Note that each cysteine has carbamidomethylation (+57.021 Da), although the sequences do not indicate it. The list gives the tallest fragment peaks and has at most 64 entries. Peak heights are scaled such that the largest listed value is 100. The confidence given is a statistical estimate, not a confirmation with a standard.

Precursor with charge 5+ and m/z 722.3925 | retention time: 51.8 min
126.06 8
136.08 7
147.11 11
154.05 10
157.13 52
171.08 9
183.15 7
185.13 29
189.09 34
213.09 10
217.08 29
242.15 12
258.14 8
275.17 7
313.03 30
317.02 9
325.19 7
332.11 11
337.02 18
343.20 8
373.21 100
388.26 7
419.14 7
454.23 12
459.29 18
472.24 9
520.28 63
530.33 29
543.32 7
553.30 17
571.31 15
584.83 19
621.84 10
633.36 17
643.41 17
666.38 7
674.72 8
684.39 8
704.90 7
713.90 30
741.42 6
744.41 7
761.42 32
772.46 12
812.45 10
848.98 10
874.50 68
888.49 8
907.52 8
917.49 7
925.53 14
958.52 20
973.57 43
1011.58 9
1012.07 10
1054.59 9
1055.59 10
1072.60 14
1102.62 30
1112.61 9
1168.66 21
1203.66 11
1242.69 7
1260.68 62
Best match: SEDSPDILTYSHERKVEKLIVPLGEELAAIQK (prob. 0.90)
Chemical formula: C160H263N41O53; Error: +3.2 ppm; Share of listed intensity explained: 22%; Cleavages seen: 12 of 31; Protein's organism: Homo sapiens; Precursor neutral mass: 3606.926 Da
Annotation:
mz,ion
147.11,y1
275.17,y2
388.26,y3
459.29,y4
530.33,y5
643.41,y6
772.46,y7
958.52,y9
1168.66,y11
584.83,y11++
217.08,b2
332.11,b3
419.14,b4
258.14,y2-NH3
189.09,a2
136.08,imm Y

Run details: The biological material was derived from Homo sapiens. Proteolysis: trypsin. Ions fragmented via HCD.